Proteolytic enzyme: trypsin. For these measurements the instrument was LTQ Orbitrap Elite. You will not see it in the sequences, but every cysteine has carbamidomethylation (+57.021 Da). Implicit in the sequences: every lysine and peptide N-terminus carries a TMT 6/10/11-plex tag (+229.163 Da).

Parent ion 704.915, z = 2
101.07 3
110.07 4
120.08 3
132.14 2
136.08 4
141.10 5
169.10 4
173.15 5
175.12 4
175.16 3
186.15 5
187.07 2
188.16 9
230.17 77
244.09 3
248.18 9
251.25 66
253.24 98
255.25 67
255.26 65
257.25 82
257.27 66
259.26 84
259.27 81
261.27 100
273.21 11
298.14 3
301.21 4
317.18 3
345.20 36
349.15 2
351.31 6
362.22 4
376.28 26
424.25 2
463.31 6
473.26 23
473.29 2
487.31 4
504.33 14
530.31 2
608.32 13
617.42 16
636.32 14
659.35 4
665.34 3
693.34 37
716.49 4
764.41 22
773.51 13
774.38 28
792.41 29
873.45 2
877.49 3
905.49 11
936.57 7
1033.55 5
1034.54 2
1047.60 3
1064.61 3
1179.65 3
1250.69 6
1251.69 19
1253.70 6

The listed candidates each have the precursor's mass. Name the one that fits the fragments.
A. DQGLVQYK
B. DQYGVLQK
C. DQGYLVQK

Pick B, DQYGVLQK. Series b and y, matched ions: 6 for A, 13 for B and 10 for C.

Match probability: 0.99
Annotation: Imm-Q = 101.07, Imm-Y = 136.08, intact tag = 230.17, b1 = 345.20, QYG internal = 349.15, y1 = 376.28, b2 = 473.26, y2-NH3 = 487.31, y2 = 504.33, a3 = 608.32, y3 = 617.42, b3 = 636.32, a4 = 665.34, b4 = 693.34, y4 = 716.49, a5 = 764.41, y5 = 773.51, b5 = 792.41, a6 = 877.49, b6 = 905.49, y6 = 936.57, b7 = 1033.55, y7-NH3 = 1047.60